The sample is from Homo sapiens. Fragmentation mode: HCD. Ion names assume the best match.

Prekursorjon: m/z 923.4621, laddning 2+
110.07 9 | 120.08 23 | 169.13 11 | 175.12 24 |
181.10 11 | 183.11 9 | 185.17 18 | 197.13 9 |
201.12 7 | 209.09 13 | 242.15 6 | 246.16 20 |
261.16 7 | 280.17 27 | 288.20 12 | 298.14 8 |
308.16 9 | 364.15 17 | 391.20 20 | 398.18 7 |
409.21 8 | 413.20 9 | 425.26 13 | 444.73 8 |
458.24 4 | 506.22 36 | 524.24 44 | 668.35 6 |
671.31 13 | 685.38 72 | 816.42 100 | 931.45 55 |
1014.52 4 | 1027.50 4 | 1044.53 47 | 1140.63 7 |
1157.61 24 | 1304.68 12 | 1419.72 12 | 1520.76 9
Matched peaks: 816.42 (y6) | 685.38 (y5) | 931.45 (y7) | 1044.53 (y8) | 524.24 (b5-H2O) | 1157.61 (y9) | 175.12 (y1) | 120.08 (F immonium) | 364.15 (internal TDF) | 209.09 (b2-H2O) | 671.31 (b6-H2O) | 425.26 (y3) | 1419.72 (y11) | 288.20 (y2) | 1304.68 (y10) | 169.13 (internal PV-CO) | 1520.76 (y12) | 183.11 (internal VT-H2O) | 110.07 (H immonium) | 308.16 (b3-H2O) | 413.20 (internal PVTD) | 197.13 (internal PV) | 409.21 (b4-H2O) | 201.12 (internal VT) | 398.18 (internal PYH) | 261.16 (internal FL) | 668.35 (y5-NH3) | 1027.50 (y8-NH3)
Best match: EPVTDFLLDMPYHIR
ID confidence: high, 99%
Runners-up: none close
Mass error: -1.9 ppm; Explained intensity: 77%; From protein: Platelet-derived growth factor receptor beta (PDGFRB, P09619); Taxon: Homo sapiens; Observed mass: 1844.910 Da